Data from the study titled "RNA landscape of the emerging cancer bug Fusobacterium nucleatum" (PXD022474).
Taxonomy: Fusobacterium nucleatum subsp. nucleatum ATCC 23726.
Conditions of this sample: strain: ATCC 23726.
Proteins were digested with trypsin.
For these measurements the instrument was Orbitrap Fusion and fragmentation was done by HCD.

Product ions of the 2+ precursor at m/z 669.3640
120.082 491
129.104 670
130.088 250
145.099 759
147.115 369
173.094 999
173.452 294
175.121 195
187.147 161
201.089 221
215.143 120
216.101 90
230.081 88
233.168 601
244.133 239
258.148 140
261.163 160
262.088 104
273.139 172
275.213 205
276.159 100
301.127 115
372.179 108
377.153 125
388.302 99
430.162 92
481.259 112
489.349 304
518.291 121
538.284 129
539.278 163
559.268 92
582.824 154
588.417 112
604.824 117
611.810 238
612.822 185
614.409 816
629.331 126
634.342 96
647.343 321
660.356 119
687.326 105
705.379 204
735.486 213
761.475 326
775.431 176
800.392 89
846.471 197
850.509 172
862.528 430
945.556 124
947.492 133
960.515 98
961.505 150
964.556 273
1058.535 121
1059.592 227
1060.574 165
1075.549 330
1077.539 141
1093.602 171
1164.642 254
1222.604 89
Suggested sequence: TAAENDFVTLKK via the M+1 peak (0.90); or ITNM[Oxidation]TFPTIKR (0.05)
PTMs: none
Formula: C59H97N15O20
Calculated mass: 1335.7034 Da
Backbone bonds with an ion: 10 of 11
Precursor neutral mass: 1336.713 Da (M+1 peak)
Order not fixed by the main ion series: T1-A2
Explained peaks (best match):
120.082 491 imm F
129.104 670 y1-H2O
130.088 250 y1-NH3
145.099 759 a2
147.115 369 y1
173.094 999 b2
173.452 294 unassigned
175.121 195 unassigned
187.147 161 unassigned
201.089 221 unassigned
215.143 120 unassigned
216.101 90 unassigned
230.081 88 unassigned
233.168 601 unassigned
244.133 239 b3
258.148 140 unassigned
261.163 160 unassigned
262.088 104 unassigned
273.139 172 unassigned
275.213 205 y2
276.159 100 unassigned
301.127 115 unassigned
372.179 108 unassigned
377.153 125 NDF internal
388.302 99 y3
430.162 92 AEND internal
481.259 112 unassigned
489.349 304 y4
518.291 121 unassigned
538.284 129 unassigned
539.278 163 unassigned
559.268 92 unassigned
582.824 154 y10²⁺
588.417 112 y5
604.824 117 unassigned
611.810 238 unassigned
612.822 185 unassigned
614.409 816 unassigned
629.331 126 unassigned
634.342 96 unassigned
647.343 321 unassigned
660.356 119 parent-NH3²⁺
687.326 105 unassigned
705.379 204 unassigned
735.486 213 y6
761.475 326 unassigned
775.431 176 unassigned
800.392 89 unassigned
846.471 197 unassigned
850.509 172 y7
862.528 430 unassigned
945.556 124 unassigned
947.492 133 unassigned
960.515 98 unassigned
961.505 150 unassigned
964.556 273 y8
1058.535 121 unassigned
1059.592 227 unassigned
1060.574 165 unassigned
1075.549 330 unassigned
1077.539 141 unassigned
1093.602 171 y9
1164.642 254 y10
1222.604 89 unassigned